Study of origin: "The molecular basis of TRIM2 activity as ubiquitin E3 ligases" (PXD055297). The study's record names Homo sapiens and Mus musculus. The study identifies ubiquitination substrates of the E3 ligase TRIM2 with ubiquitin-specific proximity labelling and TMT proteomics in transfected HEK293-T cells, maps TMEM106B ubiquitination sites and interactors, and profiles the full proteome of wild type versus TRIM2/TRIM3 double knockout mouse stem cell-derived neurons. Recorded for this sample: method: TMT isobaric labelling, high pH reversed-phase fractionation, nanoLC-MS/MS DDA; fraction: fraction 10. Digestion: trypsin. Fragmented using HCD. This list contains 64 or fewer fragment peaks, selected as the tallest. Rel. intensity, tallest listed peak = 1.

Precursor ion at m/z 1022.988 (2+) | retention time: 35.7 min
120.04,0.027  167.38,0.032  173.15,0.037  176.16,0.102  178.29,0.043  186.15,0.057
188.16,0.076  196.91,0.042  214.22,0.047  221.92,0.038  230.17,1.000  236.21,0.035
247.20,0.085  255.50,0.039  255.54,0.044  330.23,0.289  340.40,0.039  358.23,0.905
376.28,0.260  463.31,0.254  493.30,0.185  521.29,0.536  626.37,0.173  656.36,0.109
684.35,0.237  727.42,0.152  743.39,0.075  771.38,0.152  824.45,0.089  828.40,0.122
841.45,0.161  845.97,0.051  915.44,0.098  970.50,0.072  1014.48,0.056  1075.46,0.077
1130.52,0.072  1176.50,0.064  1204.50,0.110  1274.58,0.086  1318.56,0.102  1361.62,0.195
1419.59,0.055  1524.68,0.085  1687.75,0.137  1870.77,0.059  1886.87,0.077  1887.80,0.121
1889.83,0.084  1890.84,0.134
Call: (tmt)-QYYSGSC(cam)ENTYSK(tmt) (0.99)
Elemental formula: C83[13C]8H135N19[15N]2O30S | Theoretical neutral mass: 2043.9614 Da | Bond coverage: 12 of 12 | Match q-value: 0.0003 | Cleavage: one end was not made by the enzyme | Order taken from the database: none
Annotated peaks:
120.04,0.027(?)  167.38,0.032(?)  173.15,0.037(?)  176.16,0.102(?)  178.29,0.043(?)  186.15,0.057(?)
188.16,0.076(?)  196.91,0.042(?)  214.22,0.047(?)  221.92,0.038(?)  230.17,1.000(cleaved tag)  236.21,0.035(?)
247.20,0.085(?)  255.50,0.039(?)  255.54,0.044(?)  330.23,0.289(a1)  340.40,0.039(?)  358.23,0.905(b1)
376.28,0.260(y1)  463.31,0.254(y2)  493.30,0.185(a2)  521.29,0.536(b2)  626.37,0.173(y3)  656.36,0.109(a3)
684.35,0.237(b3)  727.42,0.152(y4)  743.39,0.075(a4)  771.38,0.152(b4)  824.45,0.089(?)  828.40,0.122(b5)
841.45,0.161(y5)  845.97,0.051(?)  915.44,0.098(b6)  970.50,0.072(y6)  1014.48,0.056(prec-NH3 2+)  1075.46,0.077(b7)
1130.52,0.072(y7)  1176.50,0.064(?)  1204.50,0.110(b8)  1274.58,0.086(y9)  1318.56,0.102(b9)  1361.62,0.195(y10)
1419.59,0.055(b10)  1524.68,0.085(y11)  1687.75,0.137(y12)  1870.77,0.059(?)  1886.87,0.077(?)  1887.80,0.121(?)
1889.83,0.084(?)  1890.84,0.134(?)